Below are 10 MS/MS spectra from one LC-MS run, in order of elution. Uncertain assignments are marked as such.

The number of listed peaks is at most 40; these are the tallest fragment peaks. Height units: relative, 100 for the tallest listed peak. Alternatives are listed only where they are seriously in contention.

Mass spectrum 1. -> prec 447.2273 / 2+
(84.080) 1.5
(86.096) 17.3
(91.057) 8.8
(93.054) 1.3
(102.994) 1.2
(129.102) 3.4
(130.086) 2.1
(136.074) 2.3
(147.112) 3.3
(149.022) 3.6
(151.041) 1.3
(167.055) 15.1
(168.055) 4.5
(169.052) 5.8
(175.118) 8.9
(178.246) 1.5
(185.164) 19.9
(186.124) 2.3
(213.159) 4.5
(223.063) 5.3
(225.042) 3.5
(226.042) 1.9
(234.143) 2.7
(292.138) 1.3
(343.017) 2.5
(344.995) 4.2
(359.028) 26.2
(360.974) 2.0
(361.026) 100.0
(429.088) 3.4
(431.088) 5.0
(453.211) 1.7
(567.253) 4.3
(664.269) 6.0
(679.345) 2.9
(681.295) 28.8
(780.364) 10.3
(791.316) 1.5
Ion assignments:
  86.096 imm(L/I)
  136.074 imm(Y)
  175.118 y(1)
  185.164 a(2)
  213.159 b(2)
  453.211 y(3)
  567.253 y(4)
  664.269 y(5)-NH3
  681.295 y(5)
  780.364 y(6)
Leading candidate: IVNNYDR (confidence 99%)
Precursor error: -0.3 ppm
Observed mass: 892.440 Da

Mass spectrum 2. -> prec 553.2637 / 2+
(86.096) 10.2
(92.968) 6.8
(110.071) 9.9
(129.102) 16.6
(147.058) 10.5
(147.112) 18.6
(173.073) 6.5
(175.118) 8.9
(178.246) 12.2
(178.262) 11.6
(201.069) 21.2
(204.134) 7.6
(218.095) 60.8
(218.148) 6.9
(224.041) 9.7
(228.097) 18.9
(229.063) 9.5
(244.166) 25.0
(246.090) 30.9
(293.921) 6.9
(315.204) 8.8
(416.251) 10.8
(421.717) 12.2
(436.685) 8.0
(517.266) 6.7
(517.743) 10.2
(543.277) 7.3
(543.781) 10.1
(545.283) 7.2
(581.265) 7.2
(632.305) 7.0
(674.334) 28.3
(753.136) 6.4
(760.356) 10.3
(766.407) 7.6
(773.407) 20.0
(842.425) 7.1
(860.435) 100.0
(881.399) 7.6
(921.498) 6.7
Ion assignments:
  129.102 y(1)-H2O
  147.112 y(1)
  218.095 a(2)
  244.166 y(2)
  246.090 b(2)
  315.204 y(3)
  416.251 y(4)
  421.717 y(8)-H2O^2
  517.743 y(9)^2
  674.334 y(6)
  773.407 y(7)
  842.425 y(8)-H2O
  860.435 y(8)
Leading candidate: AC[+71.0371]SVEETAPK (confidence 90%)
Observed mass: 1104.513 Da

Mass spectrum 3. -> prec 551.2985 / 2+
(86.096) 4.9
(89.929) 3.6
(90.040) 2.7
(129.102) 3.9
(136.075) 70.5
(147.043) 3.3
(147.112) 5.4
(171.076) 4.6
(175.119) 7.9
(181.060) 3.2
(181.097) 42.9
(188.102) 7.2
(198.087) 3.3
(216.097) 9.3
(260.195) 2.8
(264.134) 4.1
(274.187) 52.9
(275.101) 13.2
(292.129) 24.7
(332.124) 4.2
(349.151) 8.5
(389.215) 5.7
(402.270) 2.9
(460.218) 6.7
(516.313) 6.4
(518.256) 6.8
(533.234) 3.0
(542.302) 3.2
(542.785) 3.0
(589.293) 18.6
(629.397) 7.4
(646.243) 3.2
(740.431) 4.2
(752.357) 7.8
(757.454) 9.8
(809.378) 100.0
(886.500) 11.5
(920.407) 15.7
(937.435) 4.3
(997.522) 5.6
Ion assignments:
  86.096 imm(L/I)
  129.102 y(1)-H2O
  147.112 y(1)
  188.102 a(2)
  198.087 b(2)-H2O
  216.097 b(2)
  260.195 y(2)
  402.270 y(4)
  516.313 y(5)
  542.785 precursor-NH3^2
  629.397 y(6)
  740.431 y(7)-NH3
  757.454 y(7)
  886.500 y(8)
Leading candidate: NTEQINAAIK (confidence 99%)
Precursor error: -0.1 ppm
Observed mass: 1100.582 Da

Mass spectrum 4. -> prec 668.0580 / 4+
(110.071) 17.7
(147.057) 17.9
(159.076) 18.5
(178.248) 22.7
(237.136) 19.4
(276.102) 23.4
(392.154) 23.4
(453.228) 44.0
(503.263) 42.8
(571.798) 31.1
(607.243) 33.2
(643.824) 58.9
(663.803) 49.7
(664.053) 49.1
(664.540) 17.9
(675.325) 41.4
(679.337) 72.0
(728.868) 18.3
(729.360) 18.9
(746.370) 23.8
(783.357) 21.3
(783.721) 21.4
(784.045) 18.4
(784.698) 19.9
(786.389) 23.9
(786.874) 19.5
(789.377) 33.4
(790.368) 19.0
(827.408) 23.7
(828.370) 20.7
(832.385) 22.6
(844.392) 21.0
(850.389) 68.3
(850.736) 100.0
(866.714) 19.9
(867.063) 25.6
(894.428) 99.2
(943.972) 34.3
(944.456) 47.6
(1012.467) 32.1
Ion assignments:
  110.071 imm(H)
  147.057 a(1)
  237.136 int(VH)
  276.102 a(2)
  392.154 b(6)^2
  453.228 y(13)^3
  503.263 y(9)^2
  571.798 y(10)^2
  607.243 b(10)^2
  643.824 y(12)^2
  663.803 precursor-NH3^4
  664.053 precursor-NH3^4 isotope
  675.325 y(19)^3
  679.337 y(13)^2
  728.868 y(14)^2
  746.370 y(21)^3
  786.389 y(15)^2
  789.377 y(22)^3
  832.385 b(23)^3
  894.428 y(17)^2
  943.972 y(18)^2
Leading candidate: C[+71.0371]EENVHVSEDVAGSHGSFTNARPR (confidence 90%)
Observed mass: 2668.203 Da

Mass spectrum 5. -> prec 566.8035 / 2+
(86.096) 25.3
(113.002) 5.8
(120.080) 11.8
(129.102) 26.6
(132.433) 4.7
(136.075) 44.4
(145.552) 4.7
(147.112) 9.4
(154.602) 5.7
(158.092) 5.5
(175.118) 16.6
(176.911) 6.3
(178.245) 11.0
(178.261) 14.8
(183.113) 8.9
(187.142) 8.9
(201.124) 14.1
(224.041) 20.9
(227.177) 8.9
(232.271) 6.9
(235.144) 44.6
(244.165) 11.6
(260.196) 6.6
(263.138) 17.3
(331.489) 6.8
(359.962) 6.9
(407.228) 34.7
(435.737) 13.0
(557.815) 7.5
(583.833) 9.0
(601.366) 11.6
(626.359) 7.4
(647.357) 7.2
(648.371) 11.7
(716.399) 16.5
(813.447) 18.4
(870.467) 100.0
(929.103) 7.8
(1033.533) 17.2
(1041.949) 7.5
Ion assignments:
  86.096 imm(L/I)
  136.075 imm(Y)
  158.092 y(1)-NH3
  175.118 y(1)
  227.177 int(IL)
  235.144 a(2)
  263.138 b(2)
  407.228 y(7)^2
  435.737 y(8)^2
  601.366 y(5)
  716.399 y(6)
  813.447 y(7)
  870.467 y(8)
  1033.533 y(9)
Leading candidate: VYGPDEILAR (confidence 99%)
Precursor error: +0.0 ppm
Observed mass: 1131.592 Da

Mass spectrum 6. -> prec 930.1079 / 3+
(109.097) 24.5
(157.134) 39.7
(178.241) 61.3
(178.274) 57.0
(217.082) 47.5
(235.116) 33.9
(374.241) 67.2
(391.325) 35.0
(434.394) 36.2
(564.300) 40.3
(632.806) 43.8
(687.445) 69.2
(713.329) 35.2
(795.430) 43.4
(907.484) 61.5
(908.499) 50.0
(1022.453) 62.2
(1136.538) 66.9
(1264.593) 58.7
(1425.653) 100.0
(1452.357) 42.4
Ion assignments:
  217.082 b(2)
  374.241 y(4)
  632.806 b(11)^2
  687.445 y(7)
  713.329 y(14)^2
  1136.538 b(10)
  1264.593 b(11)
  1425.653 y(14)
Leading candidate: SEPHITELDNQVGDGDC[+71.0371]GYTLVAGVK (confidence 60%)
Observed mass: 2787.302 Da

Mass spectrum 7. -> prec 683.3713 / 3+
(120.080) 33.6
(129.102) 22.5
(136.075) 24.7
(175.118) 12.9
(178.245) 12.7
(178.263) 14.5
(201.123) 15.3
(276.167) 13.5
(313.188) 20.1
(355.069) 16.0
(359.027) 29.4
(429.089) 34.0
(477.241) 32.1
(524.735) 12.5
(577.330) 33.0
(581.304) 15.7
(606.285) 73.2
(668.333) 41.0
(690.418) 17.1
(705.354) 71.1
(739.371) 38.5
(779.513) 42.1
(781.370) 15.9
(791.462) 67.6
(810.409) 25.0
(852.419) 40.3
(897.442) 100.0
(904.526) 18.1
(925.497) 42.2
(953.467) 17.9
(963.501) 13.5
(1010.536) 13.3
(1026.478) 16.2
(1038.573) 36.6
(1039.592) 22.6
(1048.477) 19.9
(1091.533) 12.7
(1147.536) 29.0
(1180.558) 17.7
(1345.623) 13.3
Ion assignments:
  120.080 imm(F)
  175.118 y(1)
  581.304 y(5)
  668.333 y(6)
  739.371 y(7)
  810.409 y(8)
  897.442 y(9)
  925.497 b(8)
  1010.536 y(10)
  1038.573 b(9)
Leading candidate: IKIEETPNLISAASTTGFR (confidence 90%)
Precursor error: -1.4 ppm
Observed mass: 2047.092 Da
Another precursor seems to contribute: TKEYLEFDATFVESNTR [z=3] - y(2) 276.167, y(4) 477.241, y(5) 606.285, y(6) 705.354, y(7) 852.419, y(8) 953.467, b(8) 1026.478, b(11) 1345.623

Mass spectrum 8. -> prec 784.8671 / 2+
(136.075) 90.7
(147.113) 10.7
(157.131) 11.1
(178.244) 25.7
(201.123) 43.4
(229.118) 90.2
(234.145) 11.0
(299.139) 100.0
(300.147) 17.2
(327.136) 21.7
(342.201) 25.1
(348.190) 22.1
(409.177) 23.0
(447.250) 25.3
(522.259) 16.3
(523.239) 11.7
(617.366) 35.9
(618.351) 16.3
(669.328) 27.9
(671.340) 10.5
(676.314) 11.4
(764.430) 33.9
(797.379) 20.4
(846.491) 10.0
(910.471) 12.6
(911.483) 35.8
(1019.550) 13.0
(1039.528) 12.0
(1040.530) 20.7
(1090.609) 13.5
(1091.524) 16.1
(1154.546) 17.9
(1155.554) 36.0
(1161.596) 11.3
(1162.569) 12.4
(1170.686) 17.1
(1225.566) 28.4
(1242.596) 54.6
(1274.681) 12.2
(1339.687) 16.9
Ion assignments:
  136.075 imm(Y)
  147.113 y(1)
  234.145 y(2)
  299.139 a(2)
  327.136 b(2)
  348.190 y(3)
  447.250 y(4)
  617.366 y(6)
  764.430 y(7)
  911.483 y(8)
  1040.530 y(9)
  1155.554 y(10)
  1225.566 y(11)-NH3
  1242.596 y(11)
Leading candidate: YYSDEFFGLVNSK (confidence 99%)
Precursor error: +0.1 ppm
Observed mass: 1567.720 Da
Another precursor seems to contribute: VELADELQFIM(+15.99)DK [z=2] - b(2) 229.118, b(3) 342.201, y(3) 409.177, y(4) 522.259, y(5) 669.328, y(7) 910.471, y(9) 1154.546

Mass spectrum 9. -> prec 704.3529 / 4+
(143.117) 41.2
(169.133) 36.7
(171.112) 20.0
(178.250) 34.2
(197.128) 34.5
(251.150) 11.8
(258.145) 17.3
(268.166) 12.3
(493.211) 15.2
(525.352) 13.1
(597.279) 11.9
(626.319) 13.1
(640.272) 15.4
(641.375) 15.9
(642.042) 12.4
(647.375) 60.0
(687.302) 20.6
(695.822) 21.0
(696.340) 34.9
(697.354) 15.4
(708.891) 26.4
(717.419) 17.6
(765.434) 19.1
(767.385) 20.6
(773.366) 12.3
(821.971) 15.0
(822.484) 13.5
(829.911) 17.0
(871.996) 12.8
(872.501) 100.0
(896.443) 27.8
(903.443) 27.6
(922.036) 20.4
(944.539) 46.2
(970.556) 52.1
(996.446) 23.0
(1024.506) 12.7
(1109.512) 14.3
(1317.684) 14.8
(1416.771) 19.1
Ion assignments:
  251.150 b(2)
  597.279 b(5)
  687.302 y(6)-NH3
  696.340 b(6)
  767.385 b(7)
  773.366 y(13)^2
  829.911 y(14)^2
  903.443 y(15)^2
  996.446 y(8)
  1024.506 y(17)^2
  1109.512 y(9)
Leading candidate: HLNMTVAELFLDIHAIYEEQQGSR (confidence 90%)
Precursor error: +0.6 ppm
Observed mass: 2813.382 Da

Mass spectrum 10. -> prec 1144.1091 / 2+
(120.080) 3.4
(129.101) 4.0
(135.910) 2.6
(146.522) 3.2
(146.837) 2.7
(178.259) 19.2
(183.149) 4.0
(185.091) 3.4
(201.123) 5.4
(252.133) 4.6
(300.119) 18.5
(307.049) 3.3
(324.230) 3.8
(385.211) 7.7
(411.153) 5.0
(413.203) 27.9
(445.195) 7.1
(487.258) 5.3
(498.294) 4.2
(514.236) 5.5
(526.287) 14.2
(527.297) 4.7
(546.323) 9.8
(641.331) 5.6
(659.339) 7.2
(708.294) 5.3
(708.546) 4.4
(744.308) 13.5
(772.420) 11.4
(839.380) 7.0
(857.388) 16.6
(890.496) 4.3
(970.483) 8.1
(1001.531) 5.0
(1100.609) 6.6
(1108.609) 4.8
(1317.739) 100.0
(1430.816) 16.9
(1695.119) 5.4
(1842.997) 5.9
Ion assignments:
  120.080 imm(F)
  129.101 y(1)-H2O
  185.091 int(PS)
  201.123 b(2)
  300.119 int(PSD)
  324.230 int(IIP)
  413.203 int(PSDI)
  445.195 b(4)
  487.258 int(PLFE)
  526.287 int(PSDII)
  546.323 y(5)
  659.339 int(PLFETA)
  744.308 b(7)
  839.380 b(8)-H2O
  857.388 b(8)
  970.483 b(9)
  1317.739 y(12)
  1430.816 y(13)
  1842.997 y(17)
Leading candidate: LSDEPSDIIPLFETAITQVAK (confidence 90%)
Precursor error: +1.8 ppm
Observed mass: 2286.204 Da

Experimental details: Sample conditions: organism: Saccharomyces cerevisiae. The enzyme used for digestion was trypsin. Method used for fragmentation: HCD.